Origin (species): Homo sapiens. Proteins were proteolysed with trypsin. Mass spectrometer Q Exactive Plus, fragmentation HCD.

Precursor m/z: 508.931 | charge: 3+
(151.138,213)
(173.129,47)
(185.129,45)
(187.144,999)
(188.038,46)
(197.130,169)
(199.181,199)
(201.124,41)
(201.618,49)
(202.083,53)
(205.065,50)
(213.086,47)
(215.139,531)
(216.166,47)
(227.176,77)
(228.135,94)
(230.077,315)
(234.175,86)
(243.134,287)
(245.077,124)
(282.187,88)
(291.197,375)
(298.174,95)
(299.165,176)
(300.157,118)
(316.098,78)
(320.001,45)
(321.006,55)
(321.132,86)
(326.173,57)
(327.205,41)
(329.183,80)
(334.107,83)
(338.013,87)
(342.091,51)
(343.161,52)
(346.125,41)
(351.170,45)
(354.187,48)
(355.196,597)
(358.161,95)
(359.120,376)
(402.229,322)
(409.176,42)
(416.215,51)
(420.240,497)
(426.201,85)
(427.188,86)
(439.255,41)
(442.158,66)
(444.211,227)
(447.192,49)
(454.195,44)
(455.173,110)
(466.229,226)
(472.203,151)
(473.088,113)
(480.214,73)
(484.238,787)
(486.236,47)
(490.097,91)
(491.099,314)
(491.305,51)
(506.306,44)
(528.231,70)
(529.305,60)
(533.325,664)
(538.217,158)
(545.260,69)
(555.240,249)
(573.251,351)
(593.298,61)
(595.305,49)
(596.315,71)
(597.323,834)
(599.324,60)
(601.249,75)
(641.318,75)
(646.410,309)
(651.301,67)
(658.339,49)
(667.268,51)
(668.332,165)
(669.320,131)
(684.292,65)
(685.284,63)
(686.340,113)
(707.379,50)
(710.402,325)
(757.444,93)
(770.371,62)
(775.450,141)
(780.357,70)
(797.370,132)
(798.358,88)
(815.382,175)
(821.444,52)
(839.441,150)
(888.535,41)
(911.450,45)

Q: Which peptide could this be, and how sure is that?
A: TLNDELEIIEGM[Oxidation]K[Label:2H(4)] [99%]

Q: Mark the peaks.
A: 187.14 is a_2, 597.32 is y_5, 484.24 is y_4, 533.33 is y_5-CH4SO, 355.20 is y_3, 215.14 is b_2, 420.24 is y_4-CH4SO, 359.12 is internal NDE, 291.20 is y_3-CH4SO, 573.25 is b_5, 710.40 is y_6, 230.08 is internal ND, 646.41 is y_6-CH4SO, 243.13 is internal EL, 555.24 is b_5-H2O, 444.21 is b_4, 466.23 is y_4-H2O, 151.14 is y_1, 199.18 is internal II-CO, 299.17 is y_5++, 815.38 is b_7, 197.13 is b_2-H2O, 668.33 is b_6-H2O, 472.20 is internal LNDE, 839.44 is y_7, 775.45 is y_7-CH4SO, 797.37 is b_7-H2O, 669.32 is b_6-NH3, 245.08 is internal DE, 300.16 is internal IEG, 686.34 is b_6, 298.17 is y_2, 358.16 is internal DEL, 228.14 is internal LN, 798.36 is b_7-NH3, 427.19 is b_4-NH3, 234.18 is y_2-CH4SO, 426.20 is b_4-H2O, 334.11 is internal EGM[Oxidation], 329.18 is b_3, 316.10 is internal EGM[Oxidation]-H2O, 227.18 is internal II, 545.26 is a_5, 202.08 is internal ND-CO, 821.44 is y_7-H2O, 343.16 is internal LND, 416.22 is a_4, 205.07 is internal GM[Oxidation], 447.19 is internal IEGM[Oxidation], 658.34 is a_6, 911.45 is b_8-NH3, 888.54 is y_8-CH4SO

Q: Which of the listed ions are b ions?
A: b2, b3, b4, b5, b6 and b7.

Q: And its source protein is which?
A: 60 kDa heat shock protein, mitochondrial (HSPD1, P10809), residues 206 to 218.

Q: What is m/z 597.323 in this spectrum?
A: That peak, m/z 597.323, is y_5: the last 5 residues (IEGMK), charge 1+.